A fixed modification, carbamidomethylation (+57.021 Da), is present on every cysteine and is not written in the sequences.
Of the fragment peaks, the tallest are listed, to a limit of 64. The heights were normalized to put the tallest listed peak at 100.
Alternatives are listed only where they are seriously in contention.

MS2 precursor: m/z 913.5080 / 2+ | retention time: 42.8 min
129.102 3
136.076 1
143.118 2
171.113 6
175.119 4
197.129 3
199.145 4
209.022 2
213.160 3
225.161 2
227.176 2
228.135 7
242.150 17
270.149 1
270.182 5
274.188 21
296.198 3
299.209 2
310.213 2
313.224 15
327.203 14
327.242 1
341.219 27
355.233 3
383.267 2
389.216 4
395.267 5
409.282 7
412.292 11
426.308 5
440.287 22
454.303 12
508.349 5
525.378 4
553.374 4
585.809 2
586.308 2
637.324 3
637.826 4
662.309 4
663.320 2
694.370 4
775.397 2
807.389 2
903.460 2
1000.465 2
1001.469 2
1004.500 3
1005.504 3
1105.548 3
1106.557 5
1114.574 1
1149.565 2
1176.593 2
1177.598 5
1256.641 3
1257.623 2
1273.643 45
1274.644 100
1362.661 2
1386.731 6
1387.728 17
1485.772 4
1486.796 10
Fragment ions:
- y1+ +R, 175.119
- y2+ +V, 274.188
- y3+ +D, 389.216
- y6+ +SAD, 662.309
- y7+ +L, 775.397
- y8+ +Q, 903.460
- y9+ +T, 1004.500
- y10+ +T, 1105.548
- y11+ +A, 1176.593
- y12+ +P, 1273.643
- y12++, 637.324
- y13+ +L, 1386.731
- b2+ +LG, 171.113
- b3+ +A, 242.150
- b4+ +V, 341.219
- b5+ +V, 440.287
- b6+ +L, 553.374
- a2+, 143.118
- a4+, 313.224
- a5+, 412.292
- a6+, 525.378
- int GAV, 228.135
- int AVV, 270.182
- int VLP, 310.213
- int GAVV, 327.203
- int AVVL, 383.267
- int VVLP, 409.282
- y12++ M+1, 637.826
- y9+ M+1, 1005.504
Sequences that fit:
#1 LGAVVLPATTQLSADDVR [99%]
Modifications: none
Bonds covered: 14 of 17
Residues the ladder does not order: L1-G2, S13-D15

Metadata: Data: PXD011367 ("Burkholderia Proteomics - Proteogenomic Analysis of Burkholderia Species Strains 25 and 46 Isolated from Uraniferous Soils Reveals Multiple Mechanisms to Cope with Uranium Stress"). The analysed material came from Burkholderia sp. H5.7(2011). Cleavage enzyme: trypsin. Mass spectrometer: Q Exactive.